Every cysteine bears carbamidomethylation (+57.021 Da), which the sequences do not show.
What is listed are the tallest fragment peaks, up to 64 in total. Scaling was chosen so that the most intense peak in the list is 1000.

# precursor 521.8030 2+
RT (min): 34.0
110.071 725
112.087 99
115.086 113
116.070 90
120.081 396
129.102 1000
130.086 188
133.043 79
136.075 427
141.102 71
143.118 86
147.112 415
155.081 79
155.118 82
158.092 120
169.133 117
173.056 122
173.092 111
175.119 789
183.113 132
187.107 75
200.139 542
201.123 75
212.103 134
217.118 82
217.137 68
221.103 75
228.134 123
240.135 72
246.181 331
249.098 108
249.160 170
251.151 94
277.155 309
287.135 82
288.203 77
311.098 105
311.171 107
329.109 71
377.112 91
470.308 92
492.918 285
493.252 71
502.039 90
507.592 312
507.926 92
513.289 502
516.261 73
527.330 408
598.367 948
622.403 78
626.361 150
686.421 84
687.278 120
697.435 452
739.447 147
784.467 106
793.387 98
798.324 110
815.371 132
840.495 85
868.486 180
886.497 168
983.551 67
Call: RAEIVGLER [high, 99%]
PTMs: none
Elemental formula: C44H79N15O14
Intensity explained: 26%
Protein: BnaCnng34690D protein (BnaCnng34690D, A0A078J7H4)
Protein's organism: Brassica napus
Peptide ends: one end was not made by the enzyme
Annotated peaks:
imm. R-NH3: 112.087
y1-NH3+: 158.092
y1+: 175.119
y2-NH3+: 287.135
precursor-NH3++: 513.289
a6+: 598.367
b6+: 626.361
y6+: 686.421
b7+: 739.447
a8+: 840.495
b8+: 868.486
y8+: 886.497

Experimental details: Experimental condition: organism: Brassica napus; material: rapeseed protein isolate; extract: alkaline extraction, acid precipitation, soluble at pH 7.2, ultrafiltration 3 kDa. Proteins were proteolysed with trypsin. Mass spectrometer Orbitrap Exploris 480, fragmentation HCD.